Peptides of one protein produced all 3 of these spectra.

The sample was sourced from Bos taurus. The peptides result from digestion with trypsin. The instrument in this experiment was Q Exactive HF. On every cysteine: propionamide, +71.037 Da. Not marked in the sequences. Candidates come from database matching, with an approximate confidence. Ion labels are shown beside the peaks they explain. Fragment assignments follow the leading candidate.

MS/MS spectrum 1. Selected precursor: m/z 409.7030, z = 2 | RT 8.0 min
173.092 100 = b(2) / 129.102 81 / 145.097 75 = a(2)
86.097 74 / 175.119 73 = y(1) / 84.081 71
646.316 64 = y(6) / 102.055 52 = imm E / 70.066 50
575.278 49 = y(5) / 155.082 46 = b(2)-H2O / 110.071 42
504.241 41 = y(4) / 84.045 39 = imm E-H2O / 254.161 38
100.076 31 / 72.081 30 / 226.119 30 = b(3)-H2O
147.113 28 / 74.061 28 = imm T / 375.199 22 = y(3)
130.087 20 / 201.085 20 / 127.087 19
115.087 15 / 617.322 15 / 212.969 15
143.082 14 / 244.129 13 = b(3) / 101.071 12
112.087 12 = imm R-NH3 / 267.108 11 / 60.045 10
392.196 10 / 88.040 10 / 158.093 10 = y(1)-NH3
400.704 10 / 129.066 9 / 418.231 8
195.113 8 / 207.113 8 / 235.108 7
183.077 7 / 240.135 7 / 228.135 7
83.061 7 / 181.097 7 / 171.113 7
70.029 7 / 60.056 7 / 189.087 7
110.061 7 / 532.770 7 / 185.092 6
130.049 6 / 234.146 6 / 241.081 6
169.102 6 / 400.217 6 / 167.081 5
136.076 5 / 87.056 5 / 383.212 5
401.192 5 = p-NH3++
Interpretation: ATAAEAER (confident)

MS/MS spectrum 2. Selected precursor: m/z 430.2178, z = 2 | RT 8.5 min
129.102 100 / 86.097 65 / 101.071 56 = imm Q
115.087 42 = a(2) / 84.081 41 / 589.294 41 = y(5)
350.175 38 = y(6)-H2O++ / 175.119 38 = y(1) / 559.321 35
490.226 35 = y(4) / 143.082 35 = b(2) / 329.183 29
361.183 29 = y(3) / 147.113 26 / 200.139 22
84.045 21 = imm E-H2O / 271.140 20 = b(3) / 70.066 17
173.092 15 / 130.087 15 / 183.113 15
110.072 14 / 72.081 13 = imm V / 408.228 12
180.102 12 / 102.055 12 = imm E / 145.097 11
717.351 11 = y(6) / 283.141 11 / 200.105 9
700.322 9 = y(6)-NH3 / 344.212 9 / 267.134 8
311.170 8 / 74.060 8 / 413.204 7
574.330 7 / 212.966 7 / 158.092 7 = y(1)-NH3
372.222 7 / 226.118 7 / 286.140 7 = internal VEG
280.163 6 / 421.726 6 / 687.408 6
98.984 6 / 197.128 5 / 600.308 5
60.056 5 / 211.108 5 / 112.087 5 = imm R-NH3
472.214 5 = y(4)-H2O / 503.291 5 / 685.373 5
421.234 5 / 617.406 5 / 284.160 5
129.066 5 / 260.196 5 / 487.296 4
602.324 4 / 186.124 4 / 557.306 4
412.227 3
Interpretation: AAQVEGER (confident)

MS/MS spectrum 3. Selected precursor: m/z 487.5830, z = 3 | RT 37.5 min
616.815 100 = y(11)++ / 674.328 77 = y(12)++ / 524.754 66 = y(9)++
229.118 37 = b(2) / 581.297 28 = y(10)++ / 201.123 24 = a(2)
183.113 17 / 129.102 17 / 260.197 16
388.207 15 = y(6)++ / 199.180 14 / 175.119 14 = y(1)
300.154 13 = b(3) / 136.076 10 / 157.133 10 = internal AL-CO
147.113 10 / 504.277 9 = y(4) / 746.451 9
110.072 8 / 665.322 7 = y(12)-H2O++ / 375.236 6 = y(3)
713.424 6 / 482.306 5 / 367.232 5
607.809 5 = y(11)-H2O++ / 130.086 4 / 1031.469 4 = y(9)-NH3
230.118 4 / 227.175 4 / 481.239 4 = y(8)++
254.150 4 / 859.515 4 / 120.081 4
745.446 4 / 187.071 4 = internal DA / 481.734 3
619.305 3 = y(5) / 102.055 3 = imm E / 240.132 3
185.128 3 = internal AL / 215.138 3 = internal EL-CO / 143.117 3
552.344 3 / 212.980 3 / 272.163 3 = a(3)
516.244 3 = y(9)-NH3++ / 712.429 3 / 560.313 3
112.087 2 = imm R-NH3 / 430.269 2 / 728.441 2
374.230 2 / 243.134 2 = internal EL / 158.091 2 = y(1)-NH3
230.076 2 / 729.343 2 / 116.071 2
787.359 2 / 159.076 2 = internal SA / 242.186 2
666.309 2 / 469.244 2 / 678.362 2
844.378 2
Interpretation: LDALSADRDELSR (confident)

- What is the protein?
  Huntingtin-interacting protein 1-related protein (HIP1R, A0AAA9TRR7).

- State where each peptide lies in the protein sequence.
  AAQVEGER (528-535), LDALSADRDELSR (656-668), ATAAEAER (733-740).

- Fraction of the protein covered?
  2% (29 of 1173 residues).